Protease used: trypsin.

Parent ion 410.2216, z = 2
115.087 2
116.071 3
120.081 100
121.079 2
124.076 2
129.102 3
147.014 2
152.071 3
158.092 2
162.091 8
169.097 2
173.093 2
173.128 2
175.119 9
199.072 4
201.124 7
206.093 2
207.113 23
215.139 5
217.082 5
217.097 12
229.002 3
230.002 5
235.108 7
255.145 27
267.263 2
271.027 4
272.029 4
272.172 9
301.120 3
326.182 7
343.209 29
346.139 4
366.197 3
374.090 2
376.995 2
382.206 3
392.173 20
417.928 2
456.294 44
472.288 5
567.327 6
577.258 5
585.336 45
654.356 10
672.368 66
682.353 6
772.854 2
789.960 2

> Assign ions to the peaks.
175.119 y1 +R | 272.172 y2 +P | 343.209 y3 +A | 456.294 y4 +I | 585.336 y5 +E | 672.368 y6 +S | 235.108 b2 +FS | 158.092 y1-17 | 255.145 y2-17 | 326.182 y3-17 | 567.327 y5-18 | 654.356 y6-18 | 217.097 b2-18 | 346.139 b3-18 | 207.113 a2 | 169.097 int. AP | 199.072 int. SE-18 | 217.082 int. SE | 120.081 imm(F)

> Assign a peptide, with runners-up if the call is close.
* FSEIAPR - firm, 99%